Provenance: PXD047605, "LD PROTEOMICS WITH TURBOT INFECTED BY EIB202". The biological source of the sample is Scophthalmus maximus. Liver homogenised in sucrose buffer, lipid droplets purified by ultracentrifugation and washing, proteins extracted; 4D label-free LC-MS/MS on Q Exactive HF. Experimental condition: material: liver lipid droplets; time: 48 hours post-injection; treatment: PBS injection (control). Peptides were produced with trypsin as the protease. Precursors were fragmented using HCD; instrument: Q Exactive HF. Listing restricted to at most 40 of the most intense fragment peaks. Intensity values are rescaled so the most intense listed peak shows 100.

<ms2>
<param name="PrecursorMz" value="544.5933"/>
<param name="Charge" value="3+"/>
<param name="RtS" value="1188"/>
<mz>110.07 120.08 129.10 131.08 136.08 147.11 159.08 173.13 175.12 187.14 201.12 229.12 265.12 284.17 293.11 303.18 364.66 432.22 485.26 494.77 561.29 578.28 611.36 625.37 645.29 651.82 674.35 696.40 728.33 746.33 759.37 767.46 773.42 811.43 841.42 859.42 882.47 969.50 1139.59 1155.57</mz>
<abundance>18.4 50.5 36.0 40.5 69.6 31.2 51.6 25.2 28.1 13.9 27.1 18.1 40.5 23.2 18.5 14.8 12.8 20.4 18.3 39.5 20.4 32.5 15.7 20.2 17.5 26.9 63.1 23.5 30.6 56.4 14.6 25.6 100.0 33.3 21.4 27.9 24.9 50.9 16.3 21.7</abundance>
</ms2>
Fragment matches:
147.11: y1 +K
284.17: y2 +H
625.37: y5 +EVL
696.40: y6 +A
811.43: y7 +D
882.47: y8 +A
969.50: y9 +S
485.26: y9++
1155.57: y11 +N(deam)A
578.28: y11++
651.82: y12++ +F
159.08: b2 +AS
129.10: y1-H2O
131.08: a2
110.07: immonium H
120.08: immonium F
Putative peptide: ASGNFN(deam)ASADAEVLHK (probable)
Modifications: deamidation on N6
Elemental formula: C69H106N20O26
Calculated monoisotopic mass: 1630.7587 Da
Backbone bonds with an ion: 10 of 15
Neutral mass: 1630.758 Da
Order not fixed by the main ion series: A1-S2, G3-N4, N6-A7, E12-L14